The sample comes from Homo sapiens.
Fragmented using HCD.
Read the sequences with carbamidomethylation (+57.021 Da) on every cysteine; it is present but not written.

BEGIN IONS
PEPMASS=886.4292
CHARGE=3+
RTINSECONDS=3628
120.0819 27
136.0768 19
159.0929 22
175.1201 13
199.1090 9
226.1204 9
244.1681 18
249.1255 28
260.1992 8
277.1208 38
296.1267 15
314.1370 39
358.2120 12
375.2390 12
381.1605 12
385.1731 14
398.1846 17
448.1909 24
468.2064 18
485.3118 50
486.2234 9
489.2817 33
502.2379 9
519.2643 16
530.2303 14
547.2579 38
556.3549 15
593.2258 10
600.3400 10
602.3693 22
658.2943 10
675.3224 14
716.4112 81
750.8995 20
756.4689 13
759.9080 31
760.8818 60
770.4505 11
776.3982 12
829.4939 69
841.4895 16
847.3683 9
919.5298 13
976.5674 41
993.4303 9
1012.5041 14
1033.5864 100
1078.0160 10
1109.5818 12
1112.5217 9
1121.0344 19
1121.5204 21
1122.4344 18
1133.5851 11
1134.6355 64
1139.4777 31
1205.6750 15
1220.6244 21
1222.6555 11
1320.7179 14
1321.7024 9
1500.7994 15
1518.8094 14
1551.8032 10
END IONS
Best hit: VSM[+15.9949]NVQGDYEPTDATGFININSLR
Conf.: 99%
Modifications: oxidation on M3
Chemical formula: C113H177N31O41S
Calculated monoisotopic mass: 2656.2439 Da
Precursor mass error: +8.2 ppm
Intensity explained: 59%
Bonds covered: 15 of 23
Explained peaks: 175.1201 -> y1 +R, 375.2390 -> y3 +SL, 489.2817 -> y4 +N, 602.3693 -> y5 +I, 716.4112 -> y6 +N, 829.4939 -> y7 +I, 976.5674 -> y8 +F, 1033.5864 -> y9 +G, 1134.6355 -> y10 +T, 1205.6750 -> y11 +A, 1518.8094 -> y14 +PTD, 759.9080 -> y14 2+, 448.1909 -> b4, 547.2579 -> b5 +V, 675.3224 -> b6 +Q, 847.3683 -> b8 +GD, 1139.4777 -> b10 +YE, 358.2120 -> y3-NH3, 1500.7994 -> y14-H2O, 750.8995 -> y14-H2O 2+, 530.2303 -> b5-NH3, 658.2943 -> b6-NH3, 519.2643 -> a5, 199.1090 -> int. PT, 296.1267 -> int. PTD-H2O, 314.1370 -> int. PTD, 385.1731 -> int. PTDA, 486.2234 -> int. PTDAT, 120.0819 -> imm(F), 136.0768 -> imm(Y)